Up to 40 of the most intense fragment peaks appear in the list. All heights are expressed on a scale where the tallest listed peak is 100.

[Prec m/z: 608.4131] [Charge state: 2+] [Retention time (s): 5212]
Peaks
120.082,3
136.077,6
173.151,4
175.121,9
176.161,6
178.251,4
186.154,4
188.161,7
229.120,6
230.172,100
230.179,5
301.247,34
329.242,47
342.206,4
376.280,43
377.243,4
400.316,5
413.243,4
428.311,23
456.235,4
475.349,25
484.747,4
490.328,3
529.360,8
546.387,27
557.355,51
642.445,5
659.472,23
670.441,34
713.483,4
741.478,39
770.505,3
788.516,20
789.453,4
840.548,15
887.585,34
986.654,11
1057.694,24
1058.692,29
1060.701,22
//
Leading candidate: [TMT6plex]-VVELAVK[TMT6plex]
How sure: secure
Other contenders: -
Molecular formula: C51[13C]8H104N10[15N]2O14
Monoisotopic mass: 1214.8004 Da
Mass error: +9.2 ppm
Explained intensity: 78%
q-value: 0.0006
Source protein: Aspartyl/glutamyl-tRNA(Asn/Gln) amidotransferase subunit B (gatB, B8FXM2)
Protein positions: 56-62
Protein's organism: Desulfitobacterium hafniense
Neutral mass: 1214.812 Da
Order taken from the database: none
Marked peaks: y1 (376.280), y2 (475.349), y3 (546.387), y4 (659.472), y5 (788.516), y6 (887.585), b1 (329.242), b2 (428.311), b3 (557.355), b4 (670.441), b5 (741.478), b6 (840.548), y4-NH3 (642.445), y5-H2O (770.505), a1 (301.247), a2 (400.316), a3 (529.360), a5 (713.483), int. VE (229.120), int. VEL (342.206), int. VELA (413.243), tag ion (230.172)

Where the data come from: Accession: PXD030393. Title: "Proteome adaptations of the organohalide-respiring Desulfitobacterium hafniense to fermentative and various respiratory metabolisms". Sample from Desulfitobacterium hafniense DCB-2. Sample details: strain: DCB-2; material: cells; extract: OFF-Gel peptide fraction; fraction: 07. Cleaved with trypsin. The peptide ions were fragmented by HCD; the mass spectrometer was Orbitrap Fusion Lumos.